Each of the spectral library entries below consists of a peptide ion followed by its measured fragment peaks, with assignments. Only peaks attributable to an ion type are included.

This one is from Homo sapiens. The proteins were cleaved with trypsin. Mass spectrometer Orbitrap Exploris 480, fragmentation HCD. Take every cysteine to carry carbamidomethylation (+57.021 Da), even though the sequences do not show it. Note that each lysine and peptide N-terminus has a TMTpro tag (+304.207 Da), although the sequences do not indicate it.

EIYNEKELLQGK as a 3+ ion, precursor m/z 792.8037
136.076 / 235 "Imm-Y",
305.214 / 841 "tag ion",
406.262 / 327 "a1",
434.257 / 928 "b1",
451.320 / 940 "y1",
508.341 / 999 "y2",
519.347 / 132 "a2",
547.341 / 457 "b2",
562.352 / 102 "EK internal",
618.389 / 83 "y3-18",
619.373 / 262 "y3-17",
636.400 / 548 "y3",
710.405 / 266 "b3",
749.484 / 469 "y4",
757.921 / 430 "b7^2",
814.461 / 212 "b8^2",
824.449 / 200 "b4",
862.568 / 218 "y5",
871.004 / 142 "b9^2",
935.032 / 83 "b10^2",
953.491 / 265 "b5",
991.611 / 156 "y6"
Reliability: confident

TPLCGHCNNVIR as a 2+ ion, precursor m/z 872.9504
110.071 / 206 "Imm-H",
175.119 / 487 "y1",
288.202 / 124 "y2",
305.214 / 350 "tag ion",
355.118 / 86 "CGH internal",
378.267 / 390 "a1",
387.272 / 89 "y3",
406.262 / 999 "b1",
484.288 / 92 "y4-17",
485.760 / 68 "b6^2",
501.314 / 111 "y4",
565.254 / 194 "y9^2",
598.330 / 107 "y5-17",
615.357 / 136 "y5",
616.399 / 101 "b3",
622.797 / 93 "b8^2",
679.817 / 143 "b9^2",
725.284 / 111 "PLCGHC internal",
775.386 / 141 "y6",
912.444 / 132 "y7",
969.468 / 258 "y8",
1129.500 / 242 "y9",
1242.587 / 80 "y10",
1322.609 / 165 "y11-17",
1339.636 / 894 "y11"
Reliability: confident